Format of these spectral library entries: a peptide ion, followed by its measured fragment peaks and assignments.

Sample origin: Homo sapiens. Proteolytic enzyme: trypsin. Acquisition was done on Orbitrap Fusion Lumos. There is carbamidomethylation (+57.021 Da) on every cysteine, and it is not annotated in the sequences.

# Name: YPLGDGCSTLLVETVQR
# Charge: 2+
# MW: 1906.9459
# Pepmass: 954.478
162.147; 15 / 183.148; 23 / 202.192; 17 / 227.067; 21 / 233.128; 32 a2 / 261.123; 42 b2 / 356.105; 20 / 374.119; 43 / 374.208; 20 b3 / 383.191; 20 int. PLGD
440.698; 21 / 632.331; 34 y5 / 682.292; 30 / 731.403; 47 y6 / 844.494; 44 y7 / 872.942; 45 y16++ / 957.579; 27 y8 / 993.494; 24 / 1058.621; 34 y9 / 1059.597; 22
1145.642; 57 y10 / 1284.897; 22 / 1356.711; 33 / 1362.706; 68 y12 / 1420.706; 33 / 1477.714; 33 y13 / 1534.753; 100 y14 / 1647.861; 59 y15 / 1648.829; 43
//
Match confidence: almost certain

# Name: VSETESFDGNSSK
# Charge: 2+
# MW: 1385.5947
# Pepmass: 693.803
121.083; 17 / 129.102; 100 y1-H2O / 131.904; 19 / 132.601; 24 / 133.011; 23 / 159.112; 33 a2 / 169.097; 41 b2-H2O / 175.118; 77 / 178.216; 99 / 187.107; 32 b2
231.098; 45 / 287.952; 25 / 298.138; 36 b3-H2O / 419.190; 31 / 492.240; 71 y5 / 577.781; 28 / 578.787; 63 / 607.268; 72 y6 / 629.308; 40 / 684.348; 66
754.341; 56 y7 / 841.369; 81 y8 / 920.454; 54 / 921.443; 47 / 922.437; 55 / 1068.536; 33 / 1069.521; 39 / 1071.447; 57 y10 / 1156.562; 95 / 1257.608; 100
//
Match confidence: almost certain